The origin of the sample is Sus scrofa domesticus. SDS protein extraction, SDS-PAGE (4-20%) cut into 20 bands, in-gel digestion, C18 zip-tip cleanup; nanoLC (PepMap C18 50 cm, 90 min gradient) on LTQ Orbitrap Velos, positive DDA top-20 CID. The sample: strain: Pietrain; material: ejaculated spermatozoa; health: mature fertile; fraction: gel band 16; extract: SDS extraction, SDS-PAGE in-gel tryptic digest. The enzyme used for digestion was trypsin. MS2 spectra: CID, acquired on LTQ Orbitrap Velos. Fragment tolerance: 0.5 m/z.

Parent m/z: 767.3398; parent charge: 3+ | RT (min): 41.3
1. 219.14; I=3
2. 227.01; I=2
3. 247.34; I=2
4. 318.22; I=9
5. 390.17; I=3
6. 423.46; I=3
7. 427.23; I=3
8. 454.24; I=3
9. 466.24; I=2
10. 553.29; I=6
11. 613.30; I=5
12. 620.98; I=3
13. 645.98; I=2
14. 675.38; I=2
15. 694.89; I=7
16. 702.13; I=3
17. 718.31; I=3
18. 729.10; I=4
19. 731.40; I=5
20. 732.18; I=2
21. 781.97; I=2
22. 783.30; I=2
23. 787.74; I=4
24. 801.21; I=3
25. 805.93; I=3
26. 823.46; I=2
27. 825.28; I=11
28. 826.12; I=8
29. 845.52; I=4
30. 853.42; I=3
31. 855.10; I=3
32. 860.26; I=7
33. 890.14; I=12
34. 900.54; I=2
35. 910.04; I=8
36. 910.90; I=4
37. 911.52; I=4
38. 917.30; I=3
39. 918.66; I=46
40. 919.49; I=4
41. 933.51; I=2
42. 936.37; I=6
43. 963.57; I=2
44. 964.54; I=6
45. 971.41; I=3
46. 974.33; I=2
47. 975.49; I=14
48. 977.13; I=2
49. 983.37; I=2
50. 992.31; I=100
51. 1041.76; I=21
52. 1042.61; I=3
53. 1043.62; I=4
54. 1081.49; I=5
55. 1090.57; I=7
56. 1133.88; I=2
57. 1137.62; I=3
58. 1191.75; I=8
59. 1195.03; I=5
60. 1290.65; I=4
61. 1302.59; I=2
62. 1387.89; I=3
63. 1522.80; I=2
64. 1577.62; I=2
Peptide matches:
1) FAVFGESSSSGTEM(+31.99)NNKNFSK: speculative, 35%
Measured neutral mass: 2298.998 Da
Labelled peaks:
ion	m/z
y14++	781.97
y16++	890.14
y17++	918.66
y18++	992.31
y19++	1041.76
b2	219.14
b3	318.22
b8 or y15++	825.28